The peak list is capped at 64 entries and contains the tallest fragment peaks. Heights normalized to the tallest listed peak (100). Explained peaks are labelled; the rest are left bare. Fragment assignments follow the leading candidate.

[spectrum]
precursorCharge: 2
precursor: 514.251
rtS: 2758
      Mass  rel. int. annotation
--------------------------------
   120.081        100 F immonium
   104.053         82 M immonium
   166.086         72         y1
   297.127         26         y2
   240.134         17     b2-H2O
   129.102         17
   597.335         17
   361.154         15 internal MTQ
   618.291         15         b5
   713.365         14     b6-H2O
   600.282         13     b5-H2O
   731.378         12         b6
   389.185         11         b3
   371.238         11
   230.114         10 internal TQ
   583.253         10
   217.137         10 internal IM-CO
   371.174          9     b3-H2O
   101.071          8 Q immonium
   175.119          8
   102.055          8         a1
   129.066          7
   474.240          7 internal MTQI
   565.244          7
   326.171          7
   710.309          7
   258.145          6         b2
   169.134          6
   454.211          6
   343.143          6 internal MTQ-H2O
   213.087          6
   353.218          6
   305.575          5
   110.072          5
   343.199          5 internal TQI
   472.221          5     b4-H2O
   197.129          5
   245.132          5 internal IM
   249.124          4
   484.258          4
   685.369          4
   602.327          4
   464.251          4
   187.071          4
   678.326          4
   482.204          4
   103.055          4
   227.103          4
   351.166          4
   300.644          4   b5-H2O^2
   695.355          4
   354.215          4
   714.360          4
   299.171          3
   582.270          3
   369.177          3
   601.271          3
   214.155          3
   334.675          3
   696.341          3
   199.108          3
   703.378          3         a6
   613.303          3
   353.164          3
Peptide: EKMTQIMF
Assignment confidence: firm
Could also be: none found
Modified residues: none
Chemical formula: C45H74N10O13S2
Calculated monoisotopic mass: 1026.4878 Da
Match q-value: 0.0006
Observed mass: 1026.487 Da
Specificity: one end was not made by the enzyme
Stretches of unproven order: E1-K2, T4-Q5

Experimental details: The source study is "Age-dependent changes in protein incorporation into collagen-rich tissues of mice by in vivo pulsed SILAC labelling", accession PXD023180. In terms of species, the sample is from Mus musculus. Sample details: treatment: pulsed SILAC heavy lysine diet. Digestion: trypsin. Fragmentation: HCD.